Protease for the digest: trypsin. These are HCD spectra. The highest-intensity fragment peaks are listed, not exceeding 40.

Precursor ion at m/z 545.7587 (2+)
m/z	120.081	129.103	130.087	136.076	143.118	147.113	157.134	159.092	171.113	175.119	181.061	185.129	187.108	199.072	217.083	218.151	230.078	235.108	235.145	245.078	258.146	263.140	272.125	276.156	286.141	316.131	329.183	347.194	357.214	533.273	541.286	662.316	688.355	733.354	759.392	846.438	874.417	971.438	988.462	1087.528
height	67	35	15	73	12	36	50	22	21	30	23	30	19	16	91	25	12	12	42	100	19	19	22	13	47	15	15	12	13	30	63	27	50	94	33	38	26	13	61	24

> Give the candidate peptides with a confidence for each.
DEIAEWEAK (prob. 0.99)

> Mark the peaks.
y1 147.113, y2 218.151, y3 347.194, y4 533.273, y5 662.316, y6 733.354, y7 846.438, b2 245.078, y1-H2O 129.103, y1-NH3 130.087, y3-H2O 329.183, a2 217.083, W immonium 159.092
Likely also present: LGDVYVNDAFGTAHR (3+, m/z 545.60): b2 171.113, y1 175.119, b3 286.141, y5 541.286, y6 688.355, y7 759.392, y8 874.417, y9 988.462, y10 1087.528